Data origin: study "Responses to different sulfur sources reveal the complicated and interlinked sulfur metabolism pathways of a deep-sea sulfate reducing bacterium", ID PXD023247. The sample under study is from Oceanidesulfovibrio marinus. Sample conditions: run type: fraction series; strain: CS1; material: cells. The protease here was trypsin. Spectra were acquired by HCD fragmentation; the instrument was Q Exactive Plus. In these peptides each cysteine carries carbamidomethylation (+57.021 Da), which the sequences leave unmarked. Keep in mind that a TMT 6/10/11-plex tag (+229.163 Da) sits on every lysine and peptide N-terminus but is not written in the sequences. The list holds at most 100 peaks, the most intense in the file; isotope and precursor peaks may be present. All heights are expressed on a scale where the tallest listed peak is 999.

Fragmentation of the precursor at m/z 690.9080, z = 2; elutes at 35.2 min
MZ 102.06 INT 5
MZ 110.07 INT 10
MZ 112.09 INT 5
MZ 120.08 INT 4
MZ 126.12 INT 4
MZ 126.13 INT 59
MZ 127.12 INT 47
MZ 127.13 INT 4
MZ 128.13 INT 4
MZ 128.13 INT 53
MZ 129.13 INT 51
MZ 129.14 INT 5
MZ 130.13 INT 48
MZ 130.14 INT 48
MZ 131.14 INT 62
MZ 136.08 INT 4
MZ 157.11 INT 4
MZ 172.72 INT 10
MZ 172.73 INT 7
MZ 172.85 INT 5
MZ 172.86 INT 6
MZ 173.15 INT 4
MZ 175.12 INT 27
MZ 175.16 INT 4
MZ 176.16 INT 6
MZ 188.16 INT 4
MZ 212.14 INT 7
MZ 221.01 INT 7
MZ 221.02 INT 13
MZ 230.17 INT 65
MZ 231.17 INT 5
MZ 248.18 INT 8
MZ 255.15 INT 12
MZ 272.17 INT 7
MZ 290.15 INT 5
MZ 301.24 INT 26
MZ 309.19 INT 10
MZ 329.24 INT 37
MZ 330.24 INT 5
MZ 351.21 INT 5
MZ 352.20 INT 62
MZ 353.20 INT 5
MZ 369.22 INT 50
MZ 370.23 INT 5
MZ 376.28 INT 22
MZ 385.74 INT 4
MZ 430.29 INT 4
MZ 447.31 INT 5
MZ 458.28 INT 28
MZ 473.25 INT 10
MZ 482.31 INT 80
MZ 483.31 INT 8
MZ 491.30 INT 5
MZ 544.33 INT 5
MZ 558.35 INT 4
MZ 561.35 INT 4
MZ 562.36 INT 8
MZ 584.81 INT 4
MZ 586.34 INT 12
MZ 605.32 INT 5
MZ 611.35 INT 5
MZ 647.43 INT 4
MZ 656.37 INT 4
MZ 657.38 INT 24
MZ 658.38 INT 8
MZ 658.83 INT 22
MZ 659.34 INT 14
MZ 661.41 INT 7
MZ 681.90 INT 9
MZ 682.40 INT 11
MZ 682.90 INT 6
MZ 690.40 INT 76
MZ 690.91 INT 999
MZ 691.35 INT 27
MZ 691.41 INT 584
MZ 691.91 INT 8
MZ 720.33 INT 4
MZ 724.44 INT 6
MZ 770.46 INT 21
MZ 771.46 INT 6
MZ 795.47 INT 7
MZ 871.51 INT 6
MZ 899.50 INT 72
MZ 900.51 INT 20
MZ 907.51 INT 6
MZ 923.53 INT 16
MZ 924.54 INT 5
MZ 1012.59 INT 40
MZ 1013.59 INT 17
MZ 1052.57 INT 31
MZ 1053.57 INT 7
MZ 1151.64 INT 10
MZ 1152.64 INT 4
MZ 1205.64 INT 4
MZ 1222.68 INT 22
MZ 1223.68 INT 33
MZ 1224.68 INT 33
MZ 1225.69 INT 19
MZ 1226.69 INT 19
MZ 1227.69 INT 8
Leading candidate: VEQALELPPR (0.99)
Mods: only the fixed ones | Molecular formula: C59[13C]4H106N15[15N]O18 | Precursor error: +2.8 ppm | Explained intensity: 85% | Bond coverage: 9 of 9 | From protein: Malate synthase G (glcB, A0ABX6NK01) | Location: 415-424 | Species: Oceanidesulfovibrio marinus | Neutral mass: 1379.801 Da | Order not fixed by the main ion series: none
Assigned peaks: 102.06: immonium E | 112.09: immonium R-NH3 | 126.12: reporter | 126.13: reporter | 127.12: reporter | 127.13: reporter | 128.13: reporter | 128.13: reporter | 129.13: reporter | 129.14: reporter | 130.13: reporter | 130.14: reporter | 131.14: reporter | 157.11: y1-H2O | 175.12: y1 | 230.17: whole tag | 231.17: whole tag M+1 | 255.15: y2-NH3 | 272.17: y2 | 301.24: a1 | 329.24: b1 | 330.24: b1 M+1 | 351.21: y3-H2O | 352.20: y3-NH3 | 353.20: y3-NH3 M+1 | 369.22: y3 | 370.23: y3 M+1 | 430.29: a2 | 458.28: b2 | 482.31: y4 | 483.31: y4 M+1 | 558.35: a3 | 586.34: b3 | 611.35: y5 | 657.38: b4 | 658.38: b4 M+1 | 681.90: prec-H2O 2+ | 682.40: prec-NH3 2+ | 682.90: prec-NH3 2+ M+1 | 690.91: prec 2+ | 691.41: prec 2+ M+1 | 691.91: prec 2+ M+2 | 724.44: y6 | 770.46: b5 | 771.46: b5 M+1 | 795.47: y7 | 871.51: a6 | 899.50: b6 | 900.51: b6 M+1 | 923.53: y8 | 924.54: y8 M+1 | 1012.59: b7 | 1013.59: b7 M+1 | 1052.57: y9 | 1053.57: y9 M+1